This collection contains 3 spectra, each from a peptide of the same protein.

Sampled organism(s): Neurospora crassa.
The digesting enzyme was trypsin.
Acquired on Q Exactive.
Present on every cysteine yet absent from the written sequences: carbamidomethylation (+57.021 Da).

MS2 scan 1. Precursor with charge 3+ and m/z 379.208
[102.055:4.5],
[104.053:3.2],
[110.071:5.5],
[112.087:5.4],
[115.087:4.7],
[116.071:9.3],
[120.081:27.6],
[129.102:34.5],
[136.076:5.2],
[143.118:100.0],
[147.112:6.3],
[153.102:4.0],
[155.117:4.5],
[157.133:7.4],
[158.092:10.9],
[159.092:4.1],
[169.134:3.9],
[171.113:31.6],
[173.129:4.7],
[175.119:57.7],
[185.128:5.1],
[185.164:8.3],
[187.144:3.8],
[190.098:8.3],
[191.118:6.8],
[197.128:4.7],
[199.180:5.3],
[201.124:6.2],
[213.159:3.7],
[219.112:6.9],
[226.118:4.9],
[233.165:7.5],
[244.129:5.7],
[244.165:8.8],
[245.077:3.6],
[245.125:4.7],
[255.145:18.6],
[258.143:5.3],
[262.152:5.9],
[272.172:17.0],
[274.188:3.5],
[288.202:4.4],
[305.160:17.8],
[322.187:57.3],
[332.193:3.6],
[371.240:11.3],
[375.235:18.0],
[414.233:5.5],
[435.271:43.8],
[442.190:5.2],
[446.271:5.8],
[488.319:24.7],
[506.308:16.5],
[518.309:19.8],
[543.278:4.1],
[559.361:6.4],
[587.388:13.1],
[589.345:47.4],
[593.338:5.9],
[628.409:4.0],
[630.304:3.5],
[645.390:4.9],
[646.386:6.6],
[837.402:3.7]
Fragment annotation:
- 175.119: y(1)
- 322.187: y(2)
- 435.271: y(3)
- 506.308: y(4)
- 593.338: y(5)
- 837.402: y(7)
- 171.113: b(2)
- 414.233: b(4)
- 543.278: b(5)
- 630.304: b(6)
- 158.092: y(1)-17
- 305.160: y(2)-17
- 153.102: b(2)-18
- 143.118: a(2)
- 157.133: int(AL-28)
- 185.128: int(AL)
- 244.129: int(KD)
- 245.077: int(DE)
- 102.055: Imm-E
- 112.087: Imm-R-17
- 120.081: Imm-F
Top candidate: GLKDESALFR
Confidence: 0.99

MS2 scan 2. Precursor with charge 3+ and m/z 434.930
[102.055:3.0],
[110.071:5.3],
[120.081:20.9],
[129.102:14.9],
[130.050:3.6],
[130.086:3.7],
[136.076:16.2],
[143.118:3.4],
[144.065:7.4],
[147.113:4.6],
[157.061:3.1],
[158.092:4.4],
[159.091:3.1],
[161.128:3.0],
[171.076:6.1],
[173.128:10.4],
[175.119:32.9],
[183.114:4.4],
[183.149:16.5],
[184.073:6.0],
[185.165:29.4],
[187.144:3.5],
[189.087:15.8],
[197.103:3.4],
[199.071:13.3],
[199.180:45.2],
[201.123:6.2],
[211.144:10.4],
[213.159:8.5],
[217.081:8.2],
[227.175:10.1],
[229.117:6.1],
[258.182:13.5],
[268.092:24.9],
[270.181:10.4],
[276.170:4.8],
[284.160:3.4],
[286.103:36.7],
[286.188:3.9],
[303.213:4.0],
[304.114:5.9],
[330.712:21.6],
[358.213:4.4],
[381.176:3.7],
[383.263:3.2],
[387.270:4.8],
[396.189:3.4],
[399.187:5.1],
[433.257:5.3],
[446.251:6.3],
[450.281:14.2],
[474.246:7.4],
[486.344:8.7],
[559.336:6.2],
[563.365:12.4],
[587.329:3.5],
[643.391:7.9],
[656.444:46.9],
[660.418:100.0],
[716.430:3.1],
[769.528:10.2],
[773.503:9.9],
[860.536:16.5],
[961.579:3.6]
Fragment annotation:
- 175.119: y(1)
- 303.213: y(2)
- 450.281: y(3)
- 563.365: y(4)
- 660.418: y(5)
- 330.712: y(5)(2+)
- 773.503: y(6)
- 860.536: y(7)
- 961.579: y(8)
- 227.175: b(2)
- 158.092: y(1)-17
- 286.188: y(2)-17
- 433.257: y(3)-17
- 643.391: y(5)-17
- 199.180: a(2)
- 171.076: int(TS-18)
- 173.128: int(SL-28)
- 183.114: int(SL-18)
- 183.149: int(LP-28)
- 189.087: int(TS)
- 199.071: int(DT-18)
- 201.123: int(SL)
- 211.144: int(LP)
- 217.081: int(DT)
- 229.117: int(LD)
- 276.170: int(FK)
- 286.103: int(DTS-18)
- 304.114: int(DTS)
- 358.213: int(PLF)
- 120.081: Imm-F
Top candidate: LLDTSLPLFKR
Confidence: 0.99

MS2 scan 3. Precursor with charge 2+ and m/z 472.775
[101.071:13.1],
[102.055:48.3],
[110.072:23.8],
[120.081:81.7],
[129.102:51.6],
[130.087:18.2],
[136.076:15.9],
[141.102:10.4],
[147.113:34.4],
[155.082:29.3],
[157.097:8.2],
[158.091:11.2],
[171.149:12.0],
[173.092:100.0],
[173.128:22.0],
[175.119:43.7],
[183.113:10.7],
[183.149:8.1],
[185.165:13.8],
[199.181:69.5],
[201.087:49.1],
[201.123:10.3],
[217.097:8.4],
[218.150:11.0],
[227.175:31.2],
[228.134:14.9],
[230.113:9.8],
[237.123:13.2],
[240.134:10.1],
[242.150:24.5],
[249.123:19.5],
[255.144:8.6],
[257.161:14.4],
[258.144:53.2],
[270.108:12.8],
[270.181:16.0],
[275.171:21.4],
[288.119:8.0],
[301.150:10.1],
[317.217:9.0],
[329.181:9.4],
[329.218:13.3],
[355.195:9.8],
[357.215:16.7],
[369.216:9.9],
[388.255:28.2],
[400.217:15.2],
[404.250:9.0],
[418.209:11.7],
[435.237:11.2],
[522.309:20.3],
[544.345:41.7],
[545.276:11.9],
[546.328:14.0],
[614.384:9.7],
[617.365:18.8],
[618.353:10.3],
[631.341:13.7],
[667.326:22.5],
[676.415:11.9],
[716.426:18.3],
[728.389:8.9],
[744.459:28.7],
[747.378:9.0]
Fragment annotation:
- 147.113: y(1)
- 275.171: y(2)
- 388.255: y(3)
- 544.345: y(5)
- 329.218: y(6)(2+)
- 744.459: y(7)
- 201.087: b(2)
- 288.119: b(3)
- 129.102: y(1)-18
- 130.087: y(1)-17
- 257.161: y(2)-18
- 258.144: y(2)-17
- 270.108: b(3)-18
- 173.092: a(2)
- 270.181: int(LGV)
- 357.215: int(SLGV)
- 101.071: Imm-Q
- 102.055: Imm-E
Top candidate: AESLGVLQK
Confidence: 0.99

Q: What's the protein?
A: Deoxyhypusine hydroxylase (lia1, Q7S891).

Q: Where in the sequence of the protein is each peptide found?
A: AESLGVLQK (107-115), LLDTSLPLFKR (180-190), GLKDESALFR (219-228).

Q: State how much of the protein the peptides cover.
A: Covered: 30 of 324 residues = 9%.